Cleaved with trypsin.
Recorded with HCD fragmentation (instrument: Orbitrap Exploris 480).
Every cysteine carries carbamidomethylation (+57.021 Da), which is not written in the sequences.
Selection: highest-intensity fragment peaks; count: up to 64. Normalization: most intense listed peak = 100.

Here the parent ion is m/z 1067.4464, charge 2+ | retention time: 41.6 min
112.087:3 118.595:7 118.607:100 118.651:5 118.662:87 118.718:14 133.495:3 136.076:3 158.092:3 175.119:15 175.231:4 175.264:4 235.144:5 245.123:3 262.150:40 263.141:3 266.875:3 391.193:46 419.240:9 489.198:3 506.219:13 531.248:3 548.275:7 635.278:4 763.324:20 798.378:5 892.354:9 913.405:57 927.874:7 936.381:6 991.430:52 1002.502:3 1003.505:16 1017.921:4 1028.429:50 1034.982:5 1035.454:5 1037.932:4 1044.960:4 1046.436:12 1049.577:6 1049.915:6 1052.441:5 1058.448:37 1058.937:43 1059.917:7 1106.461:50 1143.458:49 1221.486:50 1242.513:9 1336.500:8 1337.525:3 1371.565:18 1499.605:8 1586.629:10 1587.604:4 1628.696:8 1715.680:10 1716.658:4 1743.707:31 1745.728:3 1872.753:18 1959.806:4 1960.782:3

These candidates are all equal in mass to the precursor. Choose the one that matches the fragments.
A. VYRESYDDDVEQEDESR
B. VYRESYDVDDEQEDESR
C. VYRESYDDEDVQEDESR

Choice A (VYRESYDDDVEQEDESR).

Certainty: confident
Peak assignments:
  112.09 imm. R-NH3
  136.08 imm. Y
  158.09 y1-NH3
  175.12 y1
  235.14 a2
  245.12 y2-NH3
  262.15 y2
  263.14 b2
  391.19 y3
  419.24 b3
  489.20 y4-NH3
  506.22 y4
  531.25 b4-NH3
  548.28 b4
  763.32 y6
  798.38 b6
  892.35 y7
  913.41 b7
  927.87 b15-H2O 2+
  936.38 y15 2+
  991.43 y8
  1017.92 y16 2+
  1028.43 b8
  1058.45 prec-H2O 2+
  1058.94 prec-NH3 2+
  1106.46 y9
  1143.46 b9
  1221.49 y10
  1242.51 b10
  1336.50 y11
  1371.57 b11
  1499.61 b12
  1586.63 y13
  1628.70 b13
  1715.68 y14
  1743.71 b14
  1872.75 b15
  1959.81 b16